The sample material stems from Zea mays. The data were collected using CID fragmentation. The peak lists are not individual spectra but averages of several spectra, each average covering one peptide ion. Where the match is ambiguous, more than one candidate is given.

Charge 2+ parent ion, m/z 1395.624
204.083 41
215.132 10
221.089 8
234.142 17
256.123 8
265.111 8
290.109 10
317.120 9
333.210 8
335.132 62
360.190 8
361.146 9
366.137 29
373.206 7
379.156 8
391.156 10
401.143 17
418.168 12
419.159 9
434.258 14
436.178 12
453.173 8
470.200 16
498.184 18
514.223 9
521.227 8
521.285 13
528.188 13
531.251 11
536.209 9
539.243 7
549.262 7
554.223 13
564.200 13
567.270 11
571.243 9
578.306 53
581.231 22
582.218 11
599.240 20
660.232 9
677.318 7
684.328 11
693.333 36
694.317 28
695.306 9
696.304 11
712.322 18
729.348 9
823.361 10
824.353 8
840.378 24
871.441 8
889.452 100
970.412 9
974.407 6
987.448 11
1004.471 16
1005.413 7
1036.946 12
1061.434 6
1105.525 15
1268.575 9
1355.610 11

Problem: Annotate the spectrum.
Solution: 234.14 [y2 +SK], 333.21 [y3 +V], 434.26 [y4 +T], 521.29 [y5 +S], 578.31 [y6 +G], 693.33 [y7 +D], 889.45 [y9 +PV], 1004.47 [y10 +D], 1105.53 [y11 +T], 1268.58 [y12 +Y], 1355.61 [y13 +S], 221.09 [b2 +YG], 335.13 [b3 +N], 599.24 [b5 +YT], 712.32 [b6 +L], 840.38 [b7 +Q], 987.45 [b8 +F], 871.44 [y9-H2O], 317.12 [b3-H2O], 581.23 [b5-H2O], 582.22 [b5-NH3], 694.32 [b6-H2O], 823.36 [b7-NH3], 970.41 [b8-NH3], 571.24 [a5], 684.33 [a6], 215.13 [internal-TL], 265.11 [internal-YT], 361.15 [internal-NYT-H2O], 379.16 [internal-NYT], 436.18 [internal-GNYT], 824.35 [b7-NH3 M+1]

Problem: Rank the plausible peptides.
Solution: YGNYTLQFADDFSYTDPVDGSTVSK
Assignment confidence: 99%
Competing matches: none

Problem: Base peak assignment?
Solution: The peak at m/z 889.452 is y9: the last 9 residues (PVDGSTVSK), charge 1+.